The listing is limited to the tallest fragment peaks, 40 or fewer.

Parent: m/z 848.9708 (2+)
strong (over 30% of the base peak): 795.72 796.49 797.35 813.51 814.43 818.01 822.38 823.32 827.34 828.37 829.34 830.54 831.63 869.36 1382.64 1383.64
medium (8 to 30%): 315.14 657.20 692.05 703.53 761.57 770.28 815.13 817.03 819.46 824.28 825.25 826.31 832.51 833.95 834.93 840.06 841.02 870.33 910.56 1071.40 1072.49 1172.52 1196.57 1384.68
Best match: SARPLTGGEPVSLGSLR (fairly confident, 85%)
Explained intensity: 34%; Precursor neutral mass: 1695.927 Da
Assignments: [(315.14, "b3"), (692.05, "y14++"), (828.37, "y8"), (829.34, "y8 13C"), (840.06, "parent-H2O++"), (869.36, "b9"), (870.33, "b9 13C"), (1071.40, "y11"), (1072.49, "y11 13C"), (1172.52, "y12"), (1382.64, "y14"), (1383.64, "y14 13C")]

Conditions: Experimental condition: material: liver. Proteins were digested with trypsin. MS2 fragmentation method: CID. Fragments were measured at unit resolution, so match them within 0.5 m/z.